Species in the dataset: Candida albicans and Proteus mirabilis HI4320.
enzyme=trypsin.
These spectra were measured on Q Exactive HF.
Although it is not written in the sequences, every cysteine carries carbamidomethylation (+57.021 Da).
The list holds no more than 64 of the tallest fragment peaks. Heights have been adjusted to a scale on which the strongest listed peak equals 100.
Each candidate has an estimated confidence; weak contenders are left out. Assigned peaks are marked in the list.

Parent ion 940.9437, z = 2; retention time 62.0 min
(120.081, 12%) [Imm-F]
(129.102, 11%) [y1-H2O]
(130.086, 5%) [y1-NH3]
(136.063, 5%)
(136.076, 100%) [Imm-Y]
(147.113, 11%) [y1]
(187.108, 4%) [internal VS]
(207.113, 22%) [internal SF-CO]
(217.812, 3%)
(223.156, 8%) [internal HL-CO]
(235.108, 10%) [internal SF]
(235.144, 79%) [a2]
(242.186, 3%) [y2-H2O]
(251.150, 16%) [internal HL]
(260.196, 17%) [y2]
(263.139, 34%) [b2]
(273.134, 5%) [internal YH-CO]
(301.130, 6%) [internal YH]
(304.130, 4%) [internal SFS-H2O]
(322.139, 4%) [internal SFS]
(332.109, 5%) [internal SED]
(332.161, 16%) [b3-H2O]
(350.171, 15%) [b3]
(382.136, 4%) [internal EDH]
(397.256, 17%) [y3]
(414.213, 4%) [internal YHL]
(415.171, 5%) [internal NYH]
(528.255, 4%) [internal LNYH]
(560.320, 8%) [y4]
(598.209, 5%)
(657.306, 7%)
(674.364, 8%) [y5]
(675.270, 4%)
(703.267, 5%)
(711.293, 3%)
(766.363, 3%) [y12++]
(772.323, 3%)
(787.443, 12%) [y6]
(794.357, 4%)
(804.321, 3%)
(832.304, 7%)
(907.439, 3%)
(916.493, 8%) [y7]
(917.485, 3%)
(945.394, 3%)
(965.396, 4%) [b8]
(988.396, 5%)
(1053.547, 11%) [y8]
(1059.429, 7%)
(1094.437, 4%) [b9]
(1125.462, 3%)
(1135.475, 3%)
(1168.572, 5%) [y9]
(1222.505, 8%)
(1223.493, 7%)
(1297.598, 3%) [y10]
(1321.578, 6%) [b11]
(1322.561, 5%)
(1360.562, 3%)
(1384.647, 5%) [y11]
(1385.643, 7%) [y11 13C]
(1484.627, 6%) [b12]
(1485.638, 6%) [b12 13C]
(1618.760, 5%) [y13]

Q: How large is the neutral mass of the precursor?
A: From (m/z − 1.00728) × 2 we get 1879.873 Da.

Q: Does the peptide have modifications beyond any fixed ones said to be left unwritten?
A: No modifications to list.

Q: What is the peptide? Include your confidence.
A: YVSFSEDHELNYHLK
Estimated probability: 0.99

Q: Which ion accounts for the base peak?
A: Peak at m/z 136.076, assigned Imm-Y: the immonium ion of tyrosine.

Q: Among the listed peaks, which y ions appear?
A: y1, y2, y3, y4, y5, y6, y7, y8, y9, y10, y11, y12 and y13.